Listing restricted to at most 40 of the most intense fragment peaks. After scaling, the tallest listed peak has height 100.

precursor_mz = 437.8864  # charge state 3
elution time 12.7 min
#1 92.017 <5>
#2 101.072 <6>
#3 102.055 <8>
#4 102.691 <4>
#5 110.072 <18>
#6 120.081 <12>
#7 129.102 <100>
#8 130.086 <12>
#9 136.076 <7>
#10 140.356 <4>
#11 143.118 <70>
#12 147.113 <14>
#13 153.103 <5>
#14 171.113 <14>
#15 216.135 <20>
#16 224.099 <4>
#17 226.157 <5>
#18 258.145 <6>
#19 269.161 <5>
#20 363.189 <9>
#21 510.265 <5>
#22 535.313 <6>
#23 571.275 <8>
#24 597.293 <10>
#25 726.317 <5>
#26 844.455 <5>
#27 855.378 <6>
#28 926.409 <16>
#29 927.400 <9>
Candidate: AVSKAEESFSEK (prob. 99%)
Formula: C56H90N14O22; Calculated mass: 1310.6354 Da; Matched intensity: 80%; Cleavages seen: 9 of 11; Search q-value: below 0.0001; Protein match: Uncharacterized protein LOC103508110 isoform X1 (LOC103508110, A0A3Q0IR07); Location: 181-192; Precursor neutral mass: 1310.637 Da; Stretches of unproven order: A1-V2, S10-E11
Ions assigned: [(147.113, "y(1)"), (363.189, "y(3)"), (510.265, "y(4)"), (597.293, "y(5)"), (726.317, "y(6)"), (855.378, "y(7)"), (926.409, "y(8)"), (571.275, "y(10)++"), (171.113, "b(2)"), (258.145, "b(3)"), (129.102, "y(1)-H2O"), (130.086, "y(1)-NH3"), (153.103, "b(2)-H2O"), (143.118, "a(2)"), (216.135, "int. SK"), (102.055, "imm. E"), (120.081, "imm. F")]

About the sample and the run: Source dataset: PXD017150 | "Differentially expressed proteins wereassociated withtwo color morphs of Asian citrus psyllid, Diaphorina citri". Material from Diaphorina citri was analysed. Protease for the digest: trypsin. Measurements were performed with Q Exactive as the instrument.